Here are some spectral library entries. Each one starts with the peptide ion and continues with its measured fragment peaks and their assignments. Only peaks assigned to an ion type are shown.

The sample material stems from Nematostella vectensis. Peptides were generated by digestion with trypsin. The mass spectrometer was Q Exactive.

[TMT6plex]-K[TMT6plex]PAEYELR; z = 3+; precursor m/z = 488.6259
> (559.431,100) <a1>
> (288.202,96) <y2>
> (230.169,80) <whole tag>
> (175.118,77) <y1>
> (1176.661,75) <b6>
> (877.438,72) <y7>
> (884.557,65) <b4>
> (587.426,51) <b1>
> (1047.619,43) <b5>
> (1148.667,37) <a6>
> (1019.625,23) <a5>
> (856.562,18) <a4>
> (158.092,18) <y1-NH3>
> (580.306,17) <y4>
> (136.075,17) <imm Y>
> (271.175,12) <y2-NH3>
> (780.384,12) <y6>
> (102.055,12) <imm E>
> (298.138,11) <internal-PAE>
> (755.515,10) <b3>
> (112.087,10) <imm R-NH3>
> (169.096,8) <internal-PA>
> (709.348,7) <y5>
> (727.520,7) <a3>
Confidence: 99%

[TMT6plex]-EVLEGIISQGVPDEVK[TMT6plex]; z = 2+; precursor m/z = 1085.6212
> (816.463,100) <y5>
> (230.169,63) <whole tag>
> (376.274,59) <y1>
> (359.211,55) <b1>
> (458.280,51) <b2>
> (870.510,50) <b6>
> (757.426,49) <b5>
> (604.385,45) <y3>
> (700.405,40) <b4>
> (571.363,34) <b3>
> (983.594,26) <b7>
> (475.343,25) <y2>
> (972.553,19) <y7>
> (1187.643,17) <y9>
> (842.515,17) <a6>
> (331.216,15) <a1>
> (430.285,15) <a2>
> (1255.705,13) <b10>
> (1354.775,11) <b11>
> (1300.728,9) <y10>
> (1070.628,8) <b8>
> (586.374,8) <y3-H2O>
> (672.410,8) <a4>
> (342.128,7) <internal-PDE>
> (915.533,6) <y6>
> (543.369,5) <a3>
> (1470.832,5) <y12>
> (1083.587,5) <y8-NH3>
> (1180.674,5) <b9-H2O>
Confidence: 99%

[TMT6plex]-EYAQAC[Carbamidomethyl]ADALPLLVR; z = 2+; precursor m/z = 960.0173
> (230.169,100) <whole tag>
> (781.526,75) <y7>
> (359.211,61) <b1>
> (175.118,58) <y1>
> (1138.499,36) <b8>
> (522.274,34) <b2>
> (721.369,32) <b4>
> (593.311,30) <b3>
> (1560.813,27) <y14>
> (331.216,26) <a1>
> (1198.657,26) <y11>
> (1322.621,26) <b10>
> (1209.536,25) <b9>
> (597.406,25) <y5>
> (1397.753,23) <y13>
> (1127.620,23) <y10>
> (792.403,20) <b5>
> (1326.713,15) <y12>
> (324.227,13) <internal-LPL>
> (580.379,13) <y5-NH3>
> (211.144,13) <internal-LP>
> (136.075,12) <imm Y>
> (494.279,11) <a2>
> (952.433,10) <b6>
> (693.373,9) <a4>
Confidence: 99%

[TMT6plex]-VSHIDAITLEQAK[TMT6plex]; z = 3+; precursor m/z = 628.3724
> (781.438,100) <b5>
> (852.475,65) <b6>
> (553.327,36) <b3>
> (1048.595,29) <b8-H2O>
> (447.311,26) <y2>
> (376.274,24) <y1>
> (704.411,18) <y4>
> (575.369,17) <y3>
> (230.169,13) <whole tag>
> (525.333,11) <a3>
> (666.411,9) <b4>
> (918.542,8) <y6>
> (937.563,8) <a7>
> (187.143,8) <internal-IT-CO>
> (817.494,8) <y5>
> (965.557,8) <b7>
> (215.138,7) <internal-IT>
> (824.480,5) <a6>
> (416.269,5) <b2>
> (110.071,5) <imm H>
> (557.359,5) <y3-H2O>
> (1066.605,5) <b8>
> (686.400,4) <y4-H2O>
> (638.416,3) <a4>
> (329.237,3) <b1>
> (197.128,3) <internal-IT-H2O>
> (101.071,2) <imm Q>
> (300.154,2) <internal-IDA>
> (102.055,2) <imm E>
> (243.133,2) <internal-LE>
> (229.117,2) <internal-ID>
> (535.320,2) <b3-H2O>
Confidence: 99%